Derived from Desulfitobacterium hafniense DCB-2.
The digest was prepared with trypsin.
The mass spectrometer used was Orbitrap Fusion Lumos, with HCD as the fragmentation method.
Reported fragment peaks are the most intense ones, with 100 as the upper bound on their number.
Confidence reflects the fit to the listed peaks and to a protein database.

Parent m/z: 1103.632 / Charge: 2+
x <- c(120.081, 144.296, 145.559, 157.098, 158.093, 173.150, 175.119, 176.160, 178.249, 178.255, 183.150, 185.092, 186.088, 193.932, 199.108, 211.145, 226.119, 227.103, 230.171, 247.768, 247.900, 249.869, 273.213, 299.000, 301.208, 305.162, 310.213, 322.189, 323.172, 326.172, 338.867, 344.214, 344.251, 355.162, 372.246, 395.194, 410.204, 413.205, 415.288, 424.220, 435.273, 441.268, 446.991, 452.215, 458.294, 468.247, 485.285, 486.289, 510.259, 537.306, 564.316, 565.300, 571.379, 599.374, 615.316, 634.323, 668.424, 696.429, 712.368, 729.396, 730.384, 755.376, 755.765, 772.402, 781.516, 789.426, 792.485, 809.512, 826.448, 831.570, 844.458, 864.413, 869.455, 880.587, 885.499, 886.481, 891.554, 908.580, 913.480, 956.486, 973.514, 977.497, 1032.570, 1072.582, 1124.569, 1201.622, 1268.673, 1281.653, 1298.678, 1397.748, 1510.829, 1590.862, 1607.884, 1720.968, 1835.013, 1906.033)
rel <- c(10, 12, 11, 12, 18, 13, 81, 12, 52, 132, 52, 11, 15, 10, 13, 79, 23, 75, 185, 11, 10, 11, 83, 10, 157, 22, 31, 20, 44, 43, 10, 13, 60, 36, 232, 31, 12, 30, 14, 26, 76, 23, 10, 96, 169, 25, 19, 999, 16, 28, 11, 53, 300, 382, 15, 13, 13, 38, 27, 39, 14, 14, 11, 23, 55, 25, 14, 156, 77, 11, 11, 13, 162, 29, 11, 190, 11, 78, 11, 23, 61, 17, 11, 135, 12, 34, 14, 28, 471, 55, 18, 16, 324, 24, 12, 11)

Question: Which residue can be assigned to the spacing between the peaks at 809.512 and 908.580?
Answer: They sit 99.068 apart, and that matches valine (V) (residue mass 99.068).

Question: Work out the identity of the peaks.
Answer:
- 175.119: y1
- 322.189: y2
- 435.273: y3
- 564.316: y4
- 789.426: y6
- 886.481: y7
- 973.514: y8
- 1072.582: y9
- 1201.622: y10
- 1298.678: y11
- 1397.748: y12
- 1510.829: y13
- 1607.884: y14
- 1720.968: y15
- 1835.013: y16
- 301.208: b1
- 372.246: b2
- 486.289: b3
- 599.374: b4
- 696.429: b5
- 809.512: b6
- 908.580: b7
- 158.093: y1-17
- 305.162: y2-17
- 772.402: y6-17
- 869.455: y7-17
- 956.486: y8-17
- 1281.653: y11-17
- 1590.862: y14-17
- 792.485: b6-17
- 891.554: b7-17
- 273.213: a1
- 344.251: a2
- 458.294: a3
- 571.379: a4
- 781.516: a6
- 880.587: a7
- 157.098: int. SP-28
- 183.150: int. IP-28
- 185.092: int. SP
- 186.088: int. AN
- 199.108: int. PE-28
- 211.145: int. IP
- 226.119: int. PQ
- 227.103: int. PE
- 310.213: int. PLV
- 323.172: int. PPQ
- 326.172: int. VPE
- 355.162: int. PQE
- 410.204: int. SPPQ
- 413.205: int. PEVS
- 452.215: int. PPQE
- 468.247: int. PQEL
- 510.259: int. PEVSP
- 565.300: int. PPQEL
- 615.316: int. PQELF
- 712.368: int. PPQELF
- 120.081: Imm-F
- 230.171: whole tag

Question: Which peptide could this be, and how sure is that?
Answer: {"[+229.1629]-AANIPLVPEVSPPQELFR": "99%"}

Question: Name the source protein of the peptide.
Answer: Putative pyruvate, phosphate dikinase regulatory protein (Dhaf_4252, B8FUI8), residues 171 to 188.